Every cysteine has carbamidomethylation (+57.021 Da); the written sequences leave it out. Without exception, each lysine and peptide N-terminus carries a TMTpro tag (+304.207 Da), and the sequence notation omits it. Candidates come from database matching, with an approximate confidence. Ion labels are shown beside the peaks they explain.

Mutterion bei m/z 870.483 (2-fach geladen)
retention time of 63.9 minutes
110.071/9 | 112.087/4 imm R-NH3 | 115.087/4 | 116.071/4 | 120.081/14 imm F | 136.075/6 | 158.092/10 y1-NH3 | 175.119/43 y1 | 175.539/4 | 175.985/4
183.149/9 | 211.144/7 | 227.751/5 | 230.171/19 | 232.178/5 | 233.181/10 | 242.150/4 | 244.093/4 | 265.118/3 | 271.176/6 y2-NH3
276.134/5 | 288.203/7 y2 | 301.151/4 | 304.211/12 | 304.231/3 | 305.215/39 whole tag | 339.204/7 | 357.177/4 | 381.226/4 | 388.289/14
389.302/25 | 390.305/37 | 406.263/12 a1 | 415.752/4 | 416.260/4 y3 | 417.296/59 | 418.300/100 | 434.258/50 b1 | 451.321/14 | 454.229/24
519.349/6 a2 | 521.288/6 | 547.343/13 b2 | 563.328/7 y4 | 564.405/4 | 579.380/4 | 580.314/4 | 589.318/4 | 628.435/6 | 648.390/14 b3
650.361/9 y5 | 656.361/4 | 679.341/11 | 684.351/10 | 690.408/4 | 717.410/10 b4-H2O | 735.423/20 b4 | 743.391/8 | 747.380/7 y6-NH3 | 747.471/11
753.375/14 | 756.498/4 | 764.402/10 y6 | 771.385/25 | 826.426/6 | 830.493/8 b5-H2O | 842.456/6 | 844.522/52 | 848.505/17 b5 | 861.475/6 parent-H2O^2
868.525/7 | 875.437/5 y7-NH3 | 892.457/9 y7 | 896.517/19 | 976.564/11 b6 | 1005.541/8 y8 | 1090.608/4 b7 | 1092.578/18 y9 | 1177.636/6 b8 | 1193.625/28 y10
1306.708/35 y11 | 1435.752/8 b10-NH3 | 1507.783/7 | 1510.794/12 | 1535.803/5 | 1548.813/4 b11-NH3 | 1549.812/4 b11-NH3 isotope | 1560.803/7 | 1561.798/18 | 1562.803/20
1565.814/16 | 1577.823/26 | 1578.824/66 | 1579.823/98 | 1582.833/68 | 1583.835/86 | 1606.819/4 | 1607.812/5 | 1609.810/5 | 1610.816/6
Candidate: EITSLQNSFQLR, very strong
PTMs: only the fixed ones | Theoretical neutral mass: 1738.9538 Da | Intensity explained: 30% | Protein: Sarcolemmal membrane-associated protein (SLMAP, Q14BN4) | Protein positions: 629-640

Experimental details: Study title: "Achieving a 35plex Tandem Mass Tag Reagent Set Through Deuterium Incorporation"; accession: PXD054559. organism=Homo sapiens. Digestion: trypsin. How were the ions fragmented? By HCD.